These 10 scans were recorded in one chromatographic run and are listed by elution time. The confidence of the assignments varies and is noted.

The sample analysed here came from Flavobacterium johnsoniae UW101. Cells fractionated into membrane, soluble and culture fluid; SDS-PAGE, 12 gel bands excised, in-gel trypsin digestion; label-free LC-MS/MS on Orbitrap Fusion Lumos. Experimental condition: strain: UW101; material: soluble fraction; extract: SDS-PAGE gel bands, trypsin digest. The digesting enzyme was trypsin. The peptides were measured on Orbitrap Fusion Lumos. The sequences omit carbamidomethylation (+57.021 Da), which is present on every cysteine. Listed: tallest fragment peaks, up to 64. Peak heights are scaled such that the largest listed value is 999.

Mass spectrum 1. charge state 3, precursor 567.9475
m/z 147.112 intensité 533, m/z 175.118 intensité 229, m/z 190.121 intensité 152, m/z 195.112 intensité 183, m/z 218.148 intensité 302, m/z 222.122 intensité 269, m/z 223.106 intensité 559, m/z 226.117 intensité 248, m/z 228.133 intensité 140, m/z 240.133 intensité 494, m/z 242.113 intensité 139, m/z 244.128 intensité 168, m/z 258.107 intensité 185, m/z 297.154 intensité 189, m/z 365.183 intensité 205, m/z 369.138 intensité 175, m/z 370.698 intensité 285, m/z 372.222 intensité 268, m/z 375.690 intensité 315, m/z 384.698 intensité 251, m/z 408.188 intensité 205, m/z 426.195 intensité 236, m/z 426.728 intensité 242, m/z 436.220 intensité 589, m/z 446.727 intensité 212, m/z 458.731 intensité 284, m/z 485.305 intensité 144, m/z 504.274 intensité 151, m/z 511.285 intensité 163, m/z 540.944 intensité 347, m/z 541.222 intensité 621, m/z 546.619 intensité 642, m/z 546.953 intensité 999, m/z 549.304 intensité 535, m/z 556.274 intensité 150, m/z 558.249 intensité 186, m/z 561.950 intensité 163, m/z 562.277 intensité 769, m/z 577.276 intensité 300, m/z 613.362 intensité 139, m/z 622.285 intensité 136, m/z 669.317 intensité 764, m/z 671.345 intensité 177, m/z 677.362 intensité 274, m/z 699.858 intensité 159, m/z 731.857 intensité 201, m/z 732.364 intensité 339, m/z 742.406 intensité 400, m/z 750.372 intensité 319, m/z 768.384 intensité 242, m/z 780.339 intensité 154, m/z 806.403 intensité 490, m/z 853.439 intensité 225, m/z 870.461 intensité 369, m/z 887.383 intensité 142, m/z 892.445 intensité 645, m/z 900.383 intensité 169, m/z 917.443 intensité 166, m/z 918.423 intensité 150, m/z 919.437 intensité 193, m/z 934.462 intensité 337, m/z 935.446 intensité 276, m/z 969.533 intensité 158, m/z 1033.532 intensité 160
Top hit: KE(-h2o)GEDKVQEQIAM(ox)AK (90%)
Assigned peaks:
546.95	p-CH4SO^3+ iso1
562.28	p-NH3^3+
669.32	b6
546.62	p-CH4SO^3+
541.22	b5
436.22	y4
223.11	b2-NH3
549.30	y5
147.11	y1
240.13	b2
806.40	y7
742.41	y7-CH4SO
870.46	y8-CH4SO
732.36	y13^2+ iso1
934.46	y8
750.37	b7-H2O
375.69	b7-H2O^2+
218.15	y2
577.28	b10^2+
458.73	y8-H2O^2+
677.36	y6
222.12	b2-H2O
372.22	y4-CH4SO
384.70	b7^2+
768.38	b7
426.20	b4
365.18	y3
408.19	b4-H2O
731.86	y13^2+
297.15	b3
258.11	QE internal
244.13	DK internal
917.44	y8-NH3
561.95	p-H2O^3+
1033.53	y9
699.86	y13-CH4SO^2+
969.53	y9-CH4SO
485.31	y5-CH4SO
228.13	VQ internal
613.36	y6-CH4SO

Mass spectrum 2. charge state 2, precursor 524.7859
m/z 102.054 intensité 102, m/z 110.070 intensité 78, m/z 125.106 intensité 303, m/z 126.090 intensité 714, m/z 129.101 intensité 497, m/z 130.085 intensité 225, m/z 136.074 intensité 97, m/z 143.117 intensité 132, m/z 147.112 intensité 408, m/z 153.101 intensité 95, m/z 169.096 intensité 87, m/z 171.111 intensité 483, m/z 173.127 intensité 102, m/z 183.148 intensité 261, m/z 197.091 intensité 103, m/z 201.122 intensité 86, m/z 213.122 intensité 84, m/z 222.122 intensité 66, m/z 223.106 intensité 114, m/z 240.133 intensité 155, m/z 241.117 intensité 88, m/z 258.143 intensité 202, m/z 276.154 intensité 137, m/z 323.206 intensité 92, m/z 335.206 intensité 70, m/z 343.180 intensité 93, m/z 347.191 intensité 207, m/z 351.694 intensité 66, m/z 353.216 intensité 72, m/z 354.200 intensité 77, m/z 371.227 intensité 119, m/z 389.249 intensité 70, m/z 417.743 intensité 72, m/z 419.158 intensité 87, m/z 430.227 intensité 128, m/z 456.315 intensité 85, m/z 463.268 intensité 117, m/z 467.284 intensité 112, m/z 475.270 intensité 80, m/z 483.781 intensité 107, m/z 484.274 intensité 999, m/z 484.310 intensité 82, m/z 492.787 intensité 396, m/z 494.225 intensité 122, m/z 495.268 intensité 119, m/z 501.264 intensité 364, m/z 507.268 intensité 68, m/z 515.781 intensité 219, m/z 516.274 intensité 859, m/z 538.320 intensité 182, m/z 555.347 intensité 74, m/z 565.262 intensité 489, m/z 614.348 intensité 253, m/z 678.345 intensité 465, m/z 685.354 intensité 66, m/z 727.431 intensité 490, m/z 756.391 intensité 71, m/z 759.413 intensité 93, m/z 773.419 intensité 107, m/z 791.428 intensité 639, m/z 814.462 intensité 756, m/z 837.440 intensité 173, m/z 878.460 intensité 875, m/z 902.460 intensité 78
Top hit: (ac)-KSLIAM(ox)AEK (90%)
Assigned peaks:
878.46	y8
516.27	p-NH3^2+
814.46	y8-CH4SO
791.43	y7
129.10	y1-H2O
727.43	y7-CH4SO
565.26	y5
171.11	b1
678.35	y6
147.11	y1
492.79	p-CH4SO^2+
501.26	y5-CH4SO
614.35	y6-CH4SO
130.09	y1-NH3
515.78	p-H2O^2+
347.19	y3
258.14	b2
538.32	b5-NH3
240.13	b2-H2O
276.15	y2
143.12	a1
430.23	y4-CH4SO
494.23	y4
371.23	b3
467.28	b4-NH3
773.42	b7
173.13	SL-CO internal
102.05	imm. E
343.18	b6-NH3^2+
241.12	b2-NH3
419.16	AM(ox)AE internal
201.12	SL internal
456.32	a4
484.31	b4
902.46	b8
354.20	b3-NH3
555.35	b5
353.22	b3-H2O
756.39	b7-NH3
685.35	b6-NH3
351.69	b6^2+

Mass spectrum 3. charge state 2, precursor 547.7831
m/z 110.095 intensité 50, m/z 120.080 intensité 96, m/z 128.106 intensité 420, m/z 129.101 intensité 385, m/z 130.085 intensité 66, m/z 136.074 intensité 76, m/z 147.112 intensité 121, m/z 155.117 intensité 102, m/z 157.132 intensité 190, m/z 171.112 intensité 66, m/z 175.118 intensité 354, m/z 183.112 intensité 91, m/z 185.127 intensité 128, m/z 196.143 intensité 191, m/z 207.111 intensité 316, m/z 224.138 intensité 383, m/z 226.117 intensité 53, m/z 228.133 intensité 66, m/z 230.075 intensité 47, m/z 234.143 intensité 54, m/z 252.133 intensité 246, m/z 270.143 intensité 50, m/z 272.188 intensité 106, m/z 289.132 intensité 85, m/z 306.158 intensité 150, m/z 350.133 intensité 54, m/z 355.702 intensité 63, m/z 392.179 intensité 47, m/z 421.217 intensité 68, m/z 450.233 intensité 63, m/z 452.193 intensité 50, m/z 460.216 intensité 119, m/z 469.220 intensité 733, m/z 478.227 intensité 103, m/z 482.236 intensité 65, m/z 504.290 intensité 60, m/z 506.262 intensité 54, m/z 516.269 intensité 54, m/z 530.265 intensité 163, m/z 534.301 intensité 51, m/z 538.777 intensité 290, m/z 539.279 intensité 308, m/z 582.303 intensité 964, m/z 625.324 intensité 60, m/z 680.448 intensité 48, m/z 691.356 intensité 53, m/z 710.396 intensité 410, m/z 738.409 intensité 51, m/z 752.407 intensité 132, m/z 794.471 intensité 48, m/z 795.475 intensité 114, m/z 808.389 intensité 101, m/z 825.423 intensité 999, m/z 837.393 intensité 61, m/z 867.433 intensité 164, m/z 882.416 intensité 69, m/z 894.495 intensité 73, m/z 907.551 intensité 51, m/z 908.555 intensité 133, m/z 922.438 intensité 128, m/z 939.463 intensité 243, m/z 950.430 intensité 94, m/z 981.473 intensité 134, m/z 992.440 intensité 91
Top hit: (ac)-LNDKIYMR (90%)
Assigned peaks:
825.42	y6
582.30	y4
469.22	y3
128.11	a1
710.40	y5
175.12	y1
539.28	p-H2O^2+ iso1
538.78	p-H2O^2+
252.13	b2-H2O
939.46	y7
306.16	y2
922.44	y7-NH3
808.39	y6-NH3
289.13	y2-NH3
136.07	imm. Y
355.70	y5^2+
270.14	b2
452.19	y3-NH3
230.08	ND internal

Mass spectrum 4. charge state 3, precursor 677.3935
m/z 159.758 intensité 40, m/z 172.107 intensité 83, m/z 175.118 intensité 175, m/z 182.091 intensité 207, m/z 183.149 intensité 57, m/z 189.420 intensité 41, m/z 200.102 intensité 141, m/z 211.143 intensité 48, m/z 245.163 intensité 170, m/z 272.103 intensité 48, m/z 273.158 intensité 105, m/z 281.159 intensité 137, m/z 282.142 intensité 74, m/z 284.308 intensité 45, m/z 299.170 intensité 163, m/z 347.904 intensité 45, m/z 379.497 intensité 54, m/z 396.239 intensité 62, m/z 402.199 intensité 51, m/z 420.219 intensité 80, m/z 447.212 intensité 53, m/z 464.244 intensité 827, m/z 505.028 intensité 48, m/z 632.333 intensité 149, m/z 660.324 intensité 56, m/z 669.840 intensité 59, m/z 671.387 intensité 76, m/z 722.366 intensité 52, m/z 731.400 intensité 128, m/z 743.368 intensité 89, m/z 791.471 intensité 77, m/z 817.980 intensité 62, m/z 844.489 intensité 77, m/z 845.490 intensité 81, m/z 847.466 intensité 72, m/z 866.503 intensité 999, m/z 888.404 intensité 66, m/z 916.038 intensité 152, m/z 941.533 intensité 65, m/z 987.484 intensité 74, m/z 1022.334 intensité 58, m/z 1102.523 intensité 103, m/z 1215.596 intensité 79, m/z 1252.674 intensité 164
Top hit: QAVPLIRPE(me)APIVGTGLER (85%)
Assigned peaks:
866.50	y16^2+
182.09	b2-H2O
175.12	y1
1252.67	y12
299.17	b3
916.04	y17^2+
632.33	y6
200.10	b2
281.16	b3-H2O
731.40	y7
172.11	a2
845.49	y8 iso1
844.49	y8
671.39	p-H2O^3+
282.14	b3-NH3
941.53	y9
817.98	y15^2+
183.15	PL-CO internal
211.14	PL internal

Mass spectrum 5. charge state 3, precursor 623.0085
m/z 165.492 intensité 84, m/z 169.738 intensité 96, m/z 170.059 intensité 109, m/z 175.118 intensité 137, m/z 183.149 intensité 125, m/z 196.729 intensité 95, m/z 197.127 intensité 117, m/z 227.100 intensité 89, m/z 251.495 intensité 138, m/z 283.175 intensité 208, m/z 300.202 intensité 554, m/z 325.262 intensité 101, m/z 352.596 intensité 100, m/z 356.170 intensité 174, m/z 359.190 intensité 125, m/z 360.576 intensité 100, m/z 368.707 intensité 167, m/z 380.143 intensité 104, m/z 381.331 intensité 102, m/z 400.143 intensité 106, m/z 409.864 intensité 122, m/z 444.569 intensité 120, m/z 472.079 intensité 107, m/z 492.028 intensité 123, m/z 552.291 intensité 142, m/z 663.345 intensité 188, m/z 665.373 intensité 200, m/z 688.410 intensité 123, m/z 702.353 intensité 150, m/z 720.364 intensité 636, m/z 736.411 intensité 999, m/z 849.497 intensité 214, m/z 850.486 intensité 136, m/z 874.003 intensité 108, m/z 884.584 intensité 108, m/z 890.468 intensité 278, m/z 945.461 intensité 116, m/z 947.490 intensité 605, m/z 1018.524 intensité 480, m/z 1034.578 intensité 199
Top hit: FHAPVIAIAGGLGSFEPR(me2) (75%)
Assigned peaks:
736.41	b7
720.36	y6
947.49	y9
300.20	y2
1018.52	y10
890.47	y8
849.50	b8
283.18	y2-NH3
665.37	b6
1034.58	b11
663.35	y5
356.17	b3
368.71	b7^2+
702.35	y6-H2O
552.29	b5
197.13	PV internal
227.10	EP internal

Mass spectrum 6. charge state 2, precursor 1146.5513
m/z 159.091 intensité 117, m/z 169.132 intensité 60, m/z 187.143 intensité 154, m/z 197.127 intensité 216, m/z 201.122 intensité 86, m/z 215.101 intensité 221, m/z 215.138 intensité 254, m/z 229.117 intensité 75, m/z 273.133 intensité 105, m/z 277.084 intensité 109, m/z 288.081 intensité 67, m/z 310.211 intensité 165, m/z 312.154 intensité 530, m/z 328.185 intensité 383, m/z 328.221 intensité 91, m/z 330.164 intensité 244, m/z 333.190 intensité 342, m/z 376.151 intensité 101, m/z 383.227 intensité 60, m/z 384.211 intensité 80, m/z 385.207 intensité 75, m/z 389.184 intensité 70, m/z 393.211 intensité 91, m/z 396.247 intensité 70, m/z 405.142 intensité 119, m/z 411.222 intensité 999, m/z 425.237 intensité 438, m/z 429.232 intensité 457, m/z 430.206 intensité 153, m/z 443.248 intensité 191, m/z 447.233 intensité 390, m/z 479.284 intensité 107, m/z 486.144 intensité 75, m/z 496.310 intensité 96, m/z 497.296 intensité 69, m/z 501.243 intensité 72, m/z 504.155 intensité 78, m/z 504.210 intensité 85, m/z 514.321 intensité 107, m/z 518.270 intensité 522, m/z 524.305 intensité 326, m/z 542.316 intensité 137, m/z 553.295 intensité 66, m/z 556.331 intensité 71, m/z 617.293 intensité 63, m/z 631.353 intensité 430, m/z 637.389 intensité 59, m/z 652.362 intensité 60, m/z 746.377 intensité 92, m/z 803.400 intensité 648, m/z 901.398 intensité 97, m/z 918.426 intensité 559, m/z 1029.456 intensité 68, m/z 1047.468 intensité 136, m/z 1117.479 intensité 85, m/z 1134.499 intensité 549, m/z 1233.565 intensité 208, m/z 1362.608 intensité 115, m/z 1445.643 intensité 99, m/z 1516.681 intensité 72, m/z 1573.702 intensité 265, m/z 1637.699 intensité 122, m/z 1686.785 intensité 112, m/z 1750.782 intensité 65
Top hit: VDLTILGAM(ox)EVSEN(deam)GDIANWK (99%)
Assigned peaks:
411.22	b4-H2O
803.40	y7
918.43	y8
1134.50	y10
312.15	DLT-H2O internal
518.27	y4
429.23	b4
631.35	y5
447.23	y3
328.19	b3
333.19	y2
524.31	b5-H2O
1573.70	y15-CH4SO
215.14	LT internal
330.16	DLT internal
215.10	b2
197.13	LT-H2O internal
1233.57	y11
443.25	DLTI internal
310.21	LTI-H2O internal
187.14	LT-CO internal
430.21	y3-NH3
542.32	b5
1047.47	y9
1637.70	y15
405.14	GAM(ox)E internal
159.09	imm. W
1362.61	y12
1686.79	y16-CH4SO
277.08	M(ox)E internal
514.32	a5
376.15	M(ox)EV internal
1445.64	y13-CH4SO
901.40	y8-NH3
746.38	y6
328.22	LTI internal
201.12	DL-CO internal
1117.48	y10-NH3
229.12	DL internal
501.24	y4-NH3
1516.68	y14-CH4SO
389.18	LGAM(ox) internal
1029.46	y9-H2O
288.08	N(deam)GD internal
1750.78	y16
617.29	y11^2+
637.39	b6-H2O

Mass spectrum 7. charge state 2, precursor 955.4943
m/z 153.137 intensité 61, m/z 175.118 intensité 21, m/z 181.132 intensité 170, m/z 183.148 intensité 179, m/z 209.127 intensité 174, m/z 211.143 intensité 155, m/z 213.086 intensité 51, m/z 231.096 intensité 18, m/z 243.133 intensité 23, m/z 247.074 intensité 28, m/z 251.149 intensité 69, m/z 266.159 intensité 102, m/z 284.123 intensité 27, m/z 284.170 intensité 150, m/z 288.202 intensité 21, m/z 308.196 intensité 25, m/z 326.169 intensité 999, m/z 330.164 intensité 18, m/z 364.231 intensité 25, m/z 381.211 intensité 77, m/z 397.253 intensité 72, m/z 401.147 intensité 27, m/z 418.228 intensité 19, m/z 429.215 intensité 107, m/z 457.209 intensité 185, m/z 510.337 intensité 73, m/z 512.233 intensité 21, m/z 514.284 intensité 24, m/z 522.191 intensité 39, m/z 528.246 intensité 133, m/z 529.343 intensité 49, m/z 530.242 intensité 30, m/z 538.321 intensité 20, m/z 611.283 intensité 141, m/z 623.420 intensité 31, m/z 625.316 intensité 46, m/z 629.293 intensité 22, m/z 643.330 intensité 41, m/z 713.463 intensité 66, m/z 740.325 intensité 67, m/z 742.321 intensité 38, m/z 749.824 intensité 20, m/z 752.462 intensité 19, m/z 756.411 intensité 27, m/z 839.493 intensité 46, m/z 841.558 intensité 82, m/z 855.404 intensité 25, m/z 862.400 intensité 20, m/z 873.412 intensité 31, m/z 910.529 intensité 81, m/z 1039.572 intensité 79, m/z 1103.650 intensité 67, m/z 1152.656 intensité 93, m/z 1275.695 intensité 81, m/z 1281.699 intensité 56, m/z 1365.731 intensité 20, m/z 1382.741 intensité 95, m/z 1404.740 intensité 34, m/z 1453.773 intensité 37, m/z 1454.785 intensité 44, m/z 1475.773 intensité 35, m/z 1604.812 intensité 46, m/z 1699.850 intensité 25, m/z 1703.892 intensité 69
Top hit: (+26)-LADMATEIEASELLLHK (90%)
Assigned peaks:
326.17	b3
457.21	b4
183.15	a2
211.14	b2
284.17	y2
611.28	b6-H2O
528.25	b5
429.22	a4
266.16	y2-H2O
1382.74	y12
1152.66	y10
910.53	y8
1039.57	y9
510.34	y4
397.25	y3
251.15	LH internal
740.33	b7-H2O
1281.70	y11
213.09	TE-H2O internal
839.49	y7
1454.79	y13 iso1
1453.77	y13
623.42	y5
247.07	DM internal
364.23	LLH internal
1699.85	y15
243.13	EI internal
629.29	b6
752.46	y6
330.16	SEL internal
231.10	TE internal

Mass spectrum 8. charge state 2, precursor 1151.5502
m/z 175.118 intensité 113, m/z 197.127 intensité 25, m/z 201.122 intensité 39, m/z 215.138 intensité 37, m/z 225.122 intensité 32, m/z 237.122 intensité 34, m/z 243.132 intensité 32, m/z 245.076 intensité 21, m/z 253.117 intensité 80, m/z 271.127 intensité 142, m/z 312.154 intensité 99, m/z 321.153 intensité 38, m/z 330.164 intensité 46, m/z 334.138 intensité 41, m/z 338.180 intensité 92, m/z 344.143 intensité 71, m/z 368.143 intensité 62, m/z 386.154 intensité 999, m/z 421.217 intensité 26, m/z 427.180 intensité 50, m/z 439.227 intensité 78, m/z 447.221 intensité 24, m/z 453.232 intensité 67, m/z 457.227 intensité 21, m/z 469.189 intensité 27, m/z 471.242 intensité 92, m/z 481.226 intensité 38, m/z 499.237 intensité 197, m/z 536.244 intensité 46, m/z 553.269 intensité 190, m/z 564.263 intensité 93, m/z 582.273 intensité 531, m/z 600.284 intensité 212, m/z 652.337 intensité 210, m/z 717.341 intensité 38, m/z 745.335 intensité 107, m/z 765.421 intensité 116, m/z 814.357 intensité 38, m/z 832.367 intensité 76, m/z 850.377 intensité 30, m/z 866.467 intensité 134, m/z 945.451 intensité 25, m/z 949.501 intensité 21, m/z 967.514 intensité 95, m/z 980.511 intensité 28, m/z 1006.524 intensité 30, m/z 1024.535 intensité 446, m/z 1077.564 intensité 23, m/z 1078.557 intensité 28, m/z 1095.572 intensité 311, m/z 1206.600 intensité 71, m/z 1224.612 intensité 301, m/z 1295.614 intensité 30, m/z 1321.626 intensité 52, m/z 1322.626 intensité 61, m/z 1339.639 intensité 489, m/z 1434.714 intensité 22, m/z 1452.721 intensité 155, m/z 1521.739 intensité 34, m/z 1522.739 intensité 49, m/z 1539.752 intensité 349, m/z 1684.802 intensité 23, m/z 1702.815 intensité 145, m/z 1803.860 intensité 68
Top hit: (ac)-IDDLTYSIDEAGTTIVNTYR (80%)
Assigned peaks:
386.15	b3
582.27	b5-H2O
1339.64	y12
1024.54	y9
1539.75	y14
1095.57	y10
1224.61	y11
600.28	b5
652.34	y5
499.24	b4
553.27	y4
1452.72	y13
1702.82	y15
271.13	b2
866.47	y7
765.42	y6
175.12	y1
745.34	b6-H2O
312.15	DLT-H2O internal
967.51	y8
338.18	y2
471.24	a4
253.12	b2-H2O
439.23	y3
832.37	b7-H2O
1206.60	y11-H2O
344.14	DDL internal
1803.86	y16
368.14	b3-H2O
1322.63	y12-H2O iso1
1321.63	y12-H2O
1522.74	y14-NH3
536.24	y4-NH3
330.16	DLT internal
201.12	SI internal
321.15	y2-NH3
481.23	b4-H2O
215.14	LT internal
1521.74	y14-H2O
243.13	a2
1006.52	y9-H2O
850.38	b7
421.22	y3-H2O
197.13	LT-H2O internal
945.45	b8-H2O
1684.80	y15-H2O
1077.56	y10-H2O
1434.71	y13-H2O
949.50	y8-H2O
245.08	DE internal

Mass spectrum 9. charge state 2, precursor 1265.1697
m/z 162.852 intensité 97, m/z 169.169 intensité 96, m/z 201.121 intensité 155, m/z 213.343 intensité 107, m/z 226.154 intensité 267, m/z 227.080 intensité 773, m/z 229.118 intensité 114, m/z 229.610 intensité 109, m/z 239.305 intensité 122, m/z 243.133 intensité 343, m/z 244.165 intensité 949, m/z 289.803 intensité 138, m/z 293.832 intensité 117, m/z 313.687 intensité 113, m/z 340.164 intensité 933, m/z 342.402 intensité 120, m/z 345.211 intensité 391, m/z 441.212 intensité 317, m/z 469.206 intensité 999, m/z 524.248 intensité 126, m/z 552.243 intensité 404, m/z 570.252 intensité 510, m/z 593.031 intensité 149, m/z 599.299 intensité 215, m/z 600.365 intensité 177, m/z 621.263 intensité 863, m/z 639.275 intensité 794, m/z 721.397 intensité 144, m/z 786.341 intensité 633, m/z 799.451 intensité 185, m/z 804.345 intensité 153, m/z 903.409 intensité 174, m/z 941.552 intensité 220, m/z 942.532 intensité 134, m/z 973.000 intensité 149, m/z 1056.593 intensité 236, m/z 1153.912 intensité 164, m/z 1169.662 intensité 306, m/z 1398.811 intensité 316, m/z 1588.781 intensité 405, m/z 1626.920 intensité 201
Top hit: no reliable match

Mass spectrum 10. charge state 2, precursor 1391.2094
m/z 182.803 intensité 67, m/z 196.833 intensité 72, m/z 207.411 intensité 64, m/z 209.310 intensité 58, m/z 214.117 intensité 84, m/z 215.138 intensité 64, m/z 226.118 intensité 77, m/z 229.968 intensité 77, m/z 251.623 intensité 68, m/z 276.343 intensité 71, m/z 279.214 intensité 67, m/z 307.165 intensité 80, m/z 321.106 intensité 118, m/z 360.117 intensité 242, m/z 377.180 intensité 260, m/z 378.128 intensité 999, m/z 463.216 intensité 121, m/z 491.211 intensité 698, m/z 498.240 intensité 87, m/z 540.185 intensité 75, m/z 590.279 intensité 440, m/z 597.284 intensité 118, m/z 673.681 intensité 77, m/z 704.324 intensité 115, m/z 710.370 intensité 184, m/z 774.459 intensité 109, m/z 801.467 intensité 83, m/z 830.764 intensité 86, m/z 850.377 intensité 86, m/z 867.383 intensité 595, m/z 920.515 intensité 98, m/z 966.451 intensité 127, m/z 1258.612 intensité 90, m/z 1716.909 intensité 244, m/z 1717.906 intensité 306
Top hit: (ac)-DYGLVNYVVPQEELLSFTNVIAQK (40%)
Assigned peaks:
378.13	b3
491.21	b4
867.38	b7
590.28	b5
1717.91	y15 iso1
377.18	VNY internal
1716.91	y15
360.12	b3-H2O
710.37	PQEELL internal
966.45	b8
463.22	a4
597.28	PQEEL internal
321.11	b2
704.32	b6
920.52	y8
214.12	VN internal
226.12	PQ internal